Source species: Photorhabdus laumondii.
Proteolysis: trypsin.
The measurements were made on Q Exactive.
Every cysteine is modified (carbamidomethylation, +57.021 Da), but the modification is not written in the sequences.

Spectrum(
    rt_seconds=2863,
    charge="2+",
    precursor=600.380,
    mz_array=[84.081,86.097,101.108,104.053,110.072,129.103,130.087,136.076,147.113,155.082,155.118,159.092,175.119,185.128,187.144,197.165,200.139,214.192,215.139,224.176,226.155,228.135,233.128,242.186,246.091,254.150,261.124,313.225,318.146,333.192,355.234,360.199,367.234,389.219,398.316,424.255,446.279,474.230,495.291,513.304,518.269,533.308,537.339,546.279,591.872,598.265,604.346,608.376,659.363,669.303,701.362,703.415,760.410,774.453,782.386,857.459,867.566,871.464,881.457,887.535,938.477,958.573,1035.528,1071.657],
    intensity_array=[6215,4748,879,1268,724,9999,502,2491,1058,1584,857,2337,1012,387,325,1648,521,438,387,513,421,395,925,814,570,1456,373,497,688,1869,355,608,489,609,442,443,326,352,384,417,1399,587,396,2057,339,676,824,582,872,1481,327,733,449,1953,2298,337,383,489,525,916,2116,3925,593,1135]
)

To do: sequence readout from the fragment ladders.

Precursor m/z 600.380, charge 2+, neutral mass 1198.745 Da.

y ladder, read from the C-terminal end, beginning with water plus a proton (19.018):
y1 147.113: +128.095 = K
y2 333.192: +186.079 = W
y3 446.279: +113.087 = L/I
y4 533.308: +87.029 = S
y5 604.346: +71.038 = A
y6 703.415: +99.069 = V
y7 774.453: +71.038 = A
y8 887.535: +113.082 = L/I
y9 958.573: +71.038 = A
y10 1071.657: +113.084 = L/I
Beyond the last y ion, up to the whole peptide (MH+): 128.10 = K

b ladder from the N-terminus, baseline proton = 1.007:
b2 242.186: +241.179 = a gap consistent with K + L/I
b3 313.225: +71.039 = A
b(n) 867.566: +554.341 = an unassigned stretch
From the last b ion to the whole peptide (MH+, less water): 314.18 = a gap consistent with K + W

The spectrum is assigned to KIAIAVASIWK, calculated mass 1198.744 Da. Note that the steps do not separate L from I.

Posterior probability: 99%
Assignments:
Imm-K-NH3: 84.081
Imm-L/I: 86.097
a1: 101.108
y1-H2O: 129.103
y1-NH3: 130.087
y1: 147.113
Imm-W: 159.092
a2: 214.192
b2-H2O: 224.176
b2: 242.186
b3: 313.225
y2: 333.192
int AIAV: 355.234
y3: 446.279
y4: 533.308
p-NH3²⁺: 591.872
y5: 604.346
y6: 703.415
y7: 774.453
b9: 867.566
y8: 887.535
y9: 958.573
y10: 1071.657
Probable co-eluting peptide: YPGVLAYMER, charge 2, m/z 599.80; its peaks: y1 175.119, b2 261.124, b3 318.146, y4 598.265, y5 669.303, y6 782.386, y7 881.457, y8 938.477, y9 1035.528